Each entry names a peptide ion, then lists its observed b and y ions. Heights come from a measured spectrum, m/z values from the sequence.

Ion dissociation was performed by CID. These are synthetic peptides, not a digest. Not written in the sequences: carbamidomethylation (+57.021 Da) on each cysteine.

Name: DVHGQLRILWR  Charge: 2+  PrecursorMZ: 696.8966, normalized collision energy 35
```text
215.103: 5 "b2"
269.124: 2 "b5(2+)"
352.162: 25 "b3"
361.198: 15 "y2"
372.237: 3 "y5(2+)"
409.183: 21 "b4"
460.259: 10 "b8(2+)"
474.282: 19 "y3"
516.801: 31 "b9(2+)"
521.319: 36 "y8(2+)"
537.242: 15 "b5"
587.366: 34 "y4"
589.849: 66 "y9(2+)"
609.841: 40 "b10(2+)"
639.383: 1000 "y10(2+)"
650.326: 26 "b6"
743.468: 7 "y5"
806.427: 24 "b7"
856.552: 8 "y6"
919.511: 25 "b8"
984.610: 10 "y7"
1032.595: 42 "b9"
1041.632: 15 "y8"
1178.691: 2 "y9"
1218.674: 108 "b10"
```

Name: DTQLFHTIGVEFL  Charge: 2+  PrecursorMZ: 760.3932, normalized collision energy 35
```text
217.082: 1 "b2"
279.170: 94 "y2"
345.140: 12 "b3"
408.213: 213 "y3"
422.203: 1 "b7(2+)"
458.225: 21 "b4"
458.250: 21 "y8(2+)"
478.745: 2 "b8(2+)"
507.256: 16 "b9(2+)"
507.281: 16 "y4"
556.790: 47 "b10(2+)"
564.303: 64 "y5"
588.327: 7 "y10(2+)"
605.293: 18 "b5"
621.312: 193 "b11(2+)"
652.356: 16 "y11(2+)"
677.387: 39 "y6"
694.846: 341 "b12(2+)"
742.352: 117 "b6"
778.435: 8 "y7"
843.400: 22 "b7"
915.493: 31 "y8"
956.484: 186 "b8"
1013.505: 57 "b9"
1062.562: 43 "y9"
1112.573: 1000 "b10"
1175.646: 12 "y10"
1241.616: 276 "b11"
1303.704: 1 "y11"
1388.684: 5 "b12"
1404.752: 1 "y12"
```

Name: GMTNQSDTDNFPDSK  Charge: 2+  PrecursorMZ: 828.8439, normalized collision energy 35
```text
234.145: 27 "y2"
349.172: 70 "y3"
404.160: 28 "b4"
411.685: 12 "y7(2+)"
446.225: 1000 "y4"
532.218: 94 "b5"
593.293: 211 "y5"
619.250: 92 "b6"
627.268: 23 "y11(2+)"
684.289: 80 "y12(2+)"
707.336: 122 "y6"
734.813: 262 "y13(2+)"
800.333: 36 "y14(2+)"
822.363: 96 "y7"
835.325: 37 "b8"
923.411: 131 "y8"
1038.438: 141 "y9"
1064.395: 38 "b10"
1125.469: 269 "y10"
1211.463: 590 "b11"
1253.528: 78 "y11"
1367.571: 23 "y12"
1423.543: 149 "b13"
1510.575: 39 "b14"
```

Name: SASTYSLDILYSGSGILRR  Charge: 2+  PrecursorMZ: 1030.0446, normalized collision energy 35
```text
331.220: 9 "y2"
347.156: 16 "b4"
444.304: 27 "y3"
504.783: 28 "y9(2+)"
510.219: 23 "b5"
557.388: 12 "y4"
561.325: 74 "y10(2+)"
597.251: 44 "b6"
614.410: 33 "y5"
617.867: 1000 "y11(2+)"
675.380: 104 "y12(2+)"
701.442: 50 "y6"
710.336: 34 "b7"
731.922: 54 "y13(2+)"
758.463: 44 "y7"
775.438: 97 "y14(2+)"
825.362: 109 "b8"
845.495: 80 "y8"
856.970: 49 "y15(2+)"
907.494: 97 "y16(2+)"
938.447: 97 "b9"
942.989: 40 "b18(2+)"
951.010: 82 "y17(2+)"
986.529: 83 "y18(2+)"
1008.559: 584 "y9"
1051.531: 29 "b10"
1121.643: 68 "y10"
1214.594: 22 "b11"
1234.727: 335 "y11"
1301.626: 16 "b12"
1349.754: 19 "y12"
1358.647: 38 "b13"
1445.679: 52 "b14"
1462.838: 23 "y13"
1549.870: 10 "y14"
1615.785: 9 "b16"
1712.933: 1 "y15"
1728.869: 3 "b17"
1813.981: 2 "y16"
1884.970: 100 "b18"
```

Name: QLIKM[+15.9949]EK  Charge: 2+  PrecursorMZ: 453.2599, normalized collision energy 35
```text
147.113: 218 "y1"
242.150: 286 "b2"
242.168: 286 "b4(2+)"
276.147: 688 "y4(2+)"
276.155: 688 "y2"
315.686: 147 "b5(2+)"
355.234: 229 "b3"
380.207: 391 "b6(2+)"
389.231: 940 "y6(2+)"
423.191: 754 "y3"
483.329: 55 "b4"
551.286: 531 "y4"
630.364: 221 "b5"
664.370: 1000 "y5"
759.407: 587 "b6"
777.454: 179 "y6"
```

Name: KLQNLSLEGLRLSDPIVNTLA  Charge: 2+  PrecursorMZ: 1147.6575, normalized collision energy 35
```text
370.245: 9 "b3"
418.230: 10 "y4"
484.288: 12 "b4"
517.298: 23 "y5"
597.372: 36 "b5"
630.382: 3 "y6"
656.385: 13 "y12(2+)"
683.414: 18 "b12(2+)"
684.404: 32 "b6"
726.930: 13 "b13(2+)"
727.435: 350 "y7"
749.417: 8 "y14(2+)"
784.444: 143 "b14(2+)"
797.488: 45 "b7"
832.970: 23 "b15(2+)"
842.462: 24 "y8"
849.475: 11 "y16(2+)"
889.512: 195 "b16(2+)"
926.531: 113 "b8"
929.494: 50 "y9"
939.046: 455 "b17(2+)"
963.039: 18 "y18(2+)"
983.552: 43 "b9"
996.068: 126 "b18(2+)"
1027.068: 16 "y19(2+)"
1042.578: 32 "y10"
1046.592: 298 "b19(2+)"
1083.610: 54 "y20(2+)"
1096.636: 87 "b10"
1103.134: 1000 "b20(2+)"
```

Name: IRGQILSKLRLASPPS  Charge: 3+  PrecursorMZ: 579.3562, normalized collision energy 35
```text
203.103: 271 "y2"
228.140: 16 "b4(2+)"
270.192: 43 "b2"
300.155: 573 "y3"
327.214: 88 "b3"
341.224: 71 "b6(2+)"
364.208: 5 "y7(2+)"
384.740: 27 "b7(2+)"
387.187: 177 "y4"
448.787: 28 "b8(2+)"
455.272: 60 "b4"
458.225: 38 "y5"
505.329: 66 "b9(2+)"
528.314: 78 "y10(2+)"
568.357: 276 "b5"
583.380: 17 "b10(2+)"
639.922: 96 "b11(2+)"
641.398: 31 "y12(2+)"
675.441: 801 "b12(2+)"
681.441: 117 "b6"
705.427: 165 "y13(2+)"
718.957: 1000 "b13(2+)"
727.410: 73 "y7"
733.938: 43 "y14(2+)"
767.483: 281 "b14(2+)"
768.473: 147 "b7"
840.494: 119 "y8"
896.568: 45 "b8"
968.589: 19 "y9"
1009.652: 11 "b9"
1055.621: 44 "y10"
1168.705: 6 "y11"
```

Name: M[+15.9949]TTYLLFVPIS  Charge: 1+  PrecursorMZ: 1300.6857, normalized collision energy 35
```text
415.255: 2 "y4"
513.201: 2 "b4"
562.324: 5 "y5"
626.285: 8 "b5"
675.408: 13 "y6"
739.370: 42 "b6"
788.492: 7 "y7"
886.438: 124 "b7"
951.555: 6 "y8"
985.506: 1000 "b8"
1052.603: 2 "y9"
1082.559: 21 "b9"
1153.650: 1 "y10"
1195.643: 115 "b10"
```

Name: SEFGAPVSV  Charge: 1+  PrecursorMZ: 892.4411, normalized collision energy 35
```text
304.187: 3 "y3"
364.150: 5 "b3"
401.239: 1000 "y4"
421.172: 3 "b4"
472.277: 60 "y5"
492.209: 93 "b5"
529.298: 43 "y6"
589.262: 35 "b6"
676.366: 305 "y7"
688.330: 426 "b7"
775.362: 256 "b8"
805.409: 3 "y8"
```

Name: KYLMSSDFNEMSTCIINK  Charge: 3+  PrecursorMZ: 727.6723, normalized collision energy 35
```text
244.166: 83 "y4(2+)"
261.156: 203 "y2"
292.166: 11 "b2"
312.165: 29 "b5(2+)"
324.181: 34 "y5(2+)"
374.240: 242 "y3"
405.250: 78 "b3"
413.194: 25 "b7(2+)"
418.221: 46 "y7(2+)"
483.741: 119 "y8(2+)"
486.728: 22 "b8(2+)"
487.324: 182 "y4"
536.290: 155 "b4"
543.750: 62 "b9(2+)"
548.262: 39 "y9(2+)"
605.284: 173 "y10(2+)"
608.271: 543 "b10(2+)"
623.322: 172 "b5"
647.354: 313 "y5"
673.791: 252 "b11(2+)"
678.818: 115 "y11(2+)"
710.354: 1000 "b6"
717.307: 373 "b12(2+)"
736.331: 19 "y12(2+)"
748.402: 287 "y6"
767.831: 77 "b13(2+)"
779.847: 31 "y13(2+)"
823.363: 105 "y14(2+)"
825.381: 121 "b7"
835.434: 647 "y7"
847.847: 125 "b14(2+)"
888.884: 62 "y15(2+)"
904.389: 284 "b15(2+)"
945.426: 19 "y16(2+)"
960.931: 287 "b16(2+)"
966.475: 279 "y8"
972.450: 152 "b8"
1017.952: 432 "b17(2+)"
1026.957: 97 "y17(2+)"
1086.492: 60 "b9"
1095.517: 55 "y9"
1209.560: 53 "y10"
1215.535: 129 "b10"
1346.576: 28 "b11"
1356.629: 2 "y11"
1433.608: 5 "b12"
1534.655: 5 "b13"
1694.686: 3 "b14"
```

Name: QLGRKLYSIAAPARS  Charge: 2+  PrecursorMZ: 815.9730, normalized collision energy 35
```text
242.150: 2 "b2"
262.151: 6 "y2"
299.171: 12 "b3"
333.188: 8 "y3"
343.203: 13 "y7(2+)"
430.241: 107 "y4"
430.261: 107 "b7(2+)"
455.272: 45 "b4"
468.251: 21 "y9(2+)"
501.278: 71 "y5"
530.319: 17 "b9(2+)"
572.315: 75 "y6"
583.367: 48 "b5"
601.356: 31 "b11(2+)"
685.399: 49 "y7"
685.401: 49 "b13(2+)"
695.402: 57 "y13(2+)"
696.452: 28 "b6"
763.452: 608 "b14(2+)"
772.431: 1000 "y8"
859.515: 23 "b7"
935.495: 105 "y9"
946.547: 4 "b8"
1048.579: 97 "y10"
1059.631: 31 "b9"
1130.668: 46 "b10"
1176.674: 152 "y11"
1201.705: 188 "b11"
1298.758: 1 "b12"
1332.775: 1 "y12"
1369.795: 17 "b13"
1389.796: 2 "y13"
1525.896: 1 "b14"
```

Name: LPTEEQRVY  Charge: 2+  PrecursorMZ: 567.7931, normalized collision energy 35
```text
182.081: 27 "y1"
211.144: 44 "b2"
281.150: 21 "y2"
283.158: 1 "y4(2+)"
312.192: 20 "b3"
347.680: 1 "y5(2+)"
412.201: 9 "y6(2+)"
427.722: 137 "b7(2+)"
437.251: 74 "y3"
441.234: 33 "b4"
477.256: 302 "b8(2+)"
511.251: 1000 "y8(2+)"
570.277: 2 "b5"
694.352: 184 "y5"
698.336: 17 "b6"
823.394: 134 "y6"
854.437: 32 "b7"
924.442: 230 "y7"
953.505: 41 "b8"
1021.495: 48 "y8"
```

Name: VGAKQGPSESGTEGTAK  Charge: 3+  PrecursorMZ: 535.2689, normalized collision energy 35
```text
157.097: 22 "b2"
160.102: 1 "y3(2+)"
218.150: 7 "y2"
228.134: 51 "b3"
253.134: 2 "y5(2+)"
271.158: 1 "b6(2+)"
303.658: 3 "y6(2+)"
319.198: 5 "y3"
319.685: 5 "b7(2+)"
332.169: 6 "y7(2+)"
356.229: 84 "b4"
363.201: 23 "b8(2+)"
375.685: 15 "y8(2+)"
376.219: 48 "y4"
427.722: 46 "b9(2+)"
440.206: 80 "y9(2+)"
471.238: 86 "b10(2+)"
483.722: 144 "y10(2+)"
484.288: 8 "b5"
499.749: 34 "b11(2+)"
505.262: 38 "y5"
541.309: 14 "b6"
560.759: 4 "y12(2+)"
606.309: 44 "y6"
614.794: 16 "b13(2+)"
624.789: 562 "y13(2+)"
638.362: 9 "b7"
643.305: 8 "b14(2+)"
663.331: 64 "y7"
688.836: 287 "y14(2+)"
693.828: 17 "b15(2+)"
724.355: 429 "y15(2+)"
725.394: 61 "b8"
729.347: 26 "b16(2+)"
750.363: 47 "y8"
752.866: 1000 "y16(2+)"
854.437: 10 "b9"
879.405: 14 "y9"
941.469: 4 "b10"
966.437: 2 "y10"
998.490: 1 "b11"
1063.490: 1 "y11"
1120.512: 1 "y12"
1248.570: 2 "y13"
1376.665: 1 "y14"
```

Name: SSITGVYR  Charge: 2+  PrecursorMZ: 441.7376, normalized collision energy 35
```text
175.071: 149 "b2"
175.119: 149 "y1"
288.155: 107 "b3"
298.164: 8 "y5(2+)"
338.182: 157 "y2"
354.706: 368 "y6(2+)"
389.203: 400 "b4"
398.222: 15 "y7(2+)"
437.251: 56 "y3"
446.225: 1 "b5"
494.272: 675 "y4"
545.293: 71 "b6"
595.320: 1000 "y5"
708.356: 426 "b7"
708.404: 426 "y6"
795.436: 10 "y7"
```